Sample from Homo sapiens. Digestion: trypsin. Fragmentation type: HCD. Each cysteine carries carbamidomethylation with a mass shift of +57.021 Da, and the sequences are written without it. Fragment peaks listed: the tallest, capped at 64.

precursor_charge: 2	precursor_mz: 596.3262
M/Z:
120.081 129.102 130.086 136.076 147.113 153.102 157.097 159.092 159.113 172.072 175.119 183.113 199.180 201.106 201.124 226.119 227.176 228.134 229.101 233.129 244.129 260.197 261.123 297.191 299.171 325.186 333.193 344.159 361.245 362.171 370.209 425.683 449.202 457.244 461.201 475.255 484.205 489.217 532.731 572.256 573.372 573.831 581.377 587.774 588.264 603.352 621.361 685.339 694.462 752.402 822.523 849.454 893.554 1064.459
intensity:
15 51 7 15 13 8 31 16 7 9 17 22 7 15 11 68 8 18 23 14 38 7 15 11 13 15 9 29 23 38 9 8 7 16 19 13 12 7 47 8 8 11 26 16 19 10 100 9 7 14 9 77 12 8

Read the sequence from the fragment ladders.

The 2+ precursor ion, m/z 596.3262, has neutral mass 1190.638 Da.

y series read C-terminus first; origin at water plus a proton (19.018):
y1 147.113: +128.095 = K
y2 260.197: +113.084 = L/I
y3 361.245: +101.048 = T
y5 621.361: +260.116 = maybe L/I + M(+15.99), or P + Y; order not shown
y6 752.402: +131.041 = M
y7 849.454: +97.052 = P
Gap from the last y ion to MH+: 342.19 = maybe R + W; order not shown

b ions, from the N-terminus, starting at a proton (1.007):
b? 157.097: +156.090 = maybe R, or G + V; order not shown
b? 244.129: +87.032 = S

Between the cleavages of b 244.129 and y 849.454, by the precursor mass: 99.07 = V

From these steps alone: [156.090 Da]SVPM[260.116 Da]TLK. I and L are not distinguished.

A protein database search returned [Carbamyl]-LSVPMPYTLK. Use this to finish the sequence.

Gap 156.090 -> [Carbamyl]-L (156.090)
Gap 260.116 -> PY (260.116)
Peptide mass: 1190.637 Da (calculated).

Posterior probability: 99%
Peak annotations:
y5 621.36
y7 849.45
b2-H2O 226.12
a1 129.10
b2 244.13
PYT internal 362.17
b1 157.10
PYT-H2O internal 344.16
y3 361.25
PM internal 229.10
PY internal 261.12
b3-H2O 325.19
imm. Y 136.08
PM-CO internal 201.11
PY-CO internal 233.13
y6 752.40
y1 147.11
PYTL internal 475.26
y5-H2O 603.35
PMPY internal 489.22
y2 260.20
y1-NH3 130.09